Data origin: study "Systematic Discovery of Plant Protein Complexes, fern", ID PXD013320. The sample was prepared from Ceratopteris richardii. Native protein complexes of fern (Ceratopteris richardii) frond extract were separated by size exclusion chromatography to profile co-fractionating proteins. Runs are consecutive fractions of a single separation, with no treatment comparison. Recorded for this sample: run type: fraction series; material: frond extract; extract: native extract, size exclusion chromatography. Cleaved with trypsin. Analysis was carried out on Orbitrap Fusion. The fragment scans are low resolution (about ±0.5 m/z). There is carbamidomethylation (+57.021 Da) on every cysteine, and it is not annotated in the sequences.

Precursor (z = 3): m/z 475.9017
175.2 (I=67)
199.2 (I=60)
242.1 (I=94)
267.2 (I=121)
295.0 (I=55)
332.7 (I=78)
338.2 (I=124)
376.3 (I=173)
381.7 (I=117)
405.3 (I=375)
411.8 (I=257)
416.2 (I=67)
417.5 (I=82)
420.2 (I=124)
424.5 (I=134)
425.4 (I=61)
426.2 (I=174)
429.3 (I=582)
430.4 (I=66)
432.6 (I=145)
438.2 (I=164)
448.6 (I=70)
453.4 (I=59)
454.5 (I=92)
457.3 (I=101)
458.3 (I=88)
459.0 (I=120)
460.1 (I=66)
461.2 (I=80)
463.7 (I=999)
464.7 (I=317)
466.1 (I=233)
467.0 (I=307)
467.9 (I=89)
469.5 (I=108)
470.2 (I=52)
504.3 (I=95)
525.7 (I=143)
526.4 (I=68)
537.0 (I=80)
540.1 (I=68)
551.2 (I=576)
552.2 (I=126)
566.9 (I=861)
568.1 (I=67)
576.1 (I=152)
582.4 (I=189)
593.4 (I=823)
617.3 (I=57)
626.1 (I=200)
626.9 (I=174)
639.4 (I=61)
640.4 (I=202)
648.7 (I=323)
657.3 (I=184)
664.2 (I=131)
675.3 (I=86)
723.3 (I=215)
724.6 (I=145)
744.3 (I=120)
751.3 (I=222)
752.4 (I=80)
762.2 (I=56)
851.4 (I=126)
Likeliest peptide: SSAASTAVSIADAM(+15.99)K
Chance of being right: 90%
Runners-up: none in contention
Modified residues: oxidation on M14 | Elemental formula: C57H100N16O24S | Calculated monoisotopic mass: 1424.6817 Da | Matched intensity: 36% | Backbone bonds with an ion: 8 of 14 | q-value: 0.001 | From protein: malate dehydrogenase (NADP(+)) (KP509_19G013200, A0A8T2SM15) | Measured neutral mass: 1424.683 Da | Stretches of unproven order: A3-T6, A11-A13
Peak identities: 175.2 -> b2, 332.7 -> y6(2+), 338.2 -> b8(2+), 376.3 -> y7(2+), 381.7 -> b9(2+), 426.2 -> y8(2+), 429.3 -> b10-H2O(2+), 438.2 -> b10(2+), 461.2 -> y9(2+), 551.2 -> y5, 552.2 -> y5 iso1, 566.9 -> b13(2+), 576.1 -> b7, 617.3 -> y13-H2O(2+), 640.4 -> b14(2+), 664.2 -> y6, 675.3 -> b8, 751.3 -> y7, 752.4 -> y7 iso1, 762.2 -> b9